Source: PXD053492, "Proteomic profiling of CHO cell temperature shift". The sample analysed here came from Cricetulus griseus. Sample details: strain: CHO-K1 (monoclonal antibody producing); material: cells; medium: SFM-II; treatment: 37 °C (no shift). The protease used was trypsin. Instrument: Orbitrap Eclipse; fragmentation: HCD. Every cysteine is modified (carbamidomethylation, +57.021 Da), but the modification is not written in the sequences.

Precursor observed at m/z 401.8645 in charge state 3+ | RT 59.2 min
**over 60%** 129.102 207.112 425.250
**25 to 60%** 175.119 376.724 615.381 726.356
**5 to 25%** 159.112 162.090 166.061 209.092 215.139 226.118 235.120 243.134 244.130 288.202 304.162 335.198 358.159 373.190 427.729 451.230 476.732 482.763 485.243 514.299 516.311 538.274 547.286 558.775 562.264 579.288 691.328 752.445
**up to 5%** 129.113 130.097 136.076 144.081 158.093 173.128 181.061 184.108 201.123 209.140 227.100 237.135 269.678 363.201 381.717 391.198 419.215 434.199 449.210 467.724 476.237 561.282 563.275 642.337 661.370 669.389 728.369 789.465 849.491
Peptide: SFDKFQFER
Conf.: secure, 99%
Formula: C56H78N14O16
Theoretical neutral mass: 1202.5720 Da
Intensity explained: 36%
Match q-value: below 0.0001
Neutral mass: 1202.572 Da
Annotated peaks:
129.113 → imm(R)
158.093 → y1-NH3
175.119 → y1
207.112 → a2
226.118 → y3^2
304.162 → y2
391.198 → internal FDK
419.215 → y6-NH3^2
427.729 → y6^2
434.199 → y3-NH3
451.230 → y3
476.237 → y7-H2O^2
476.732 → y7-NH3^2
485.243 → y7^2
558.775 → y8^2
561.282 → y4-H2O
562.264 → y4-NH3
579.288 → y4
726.356 → y5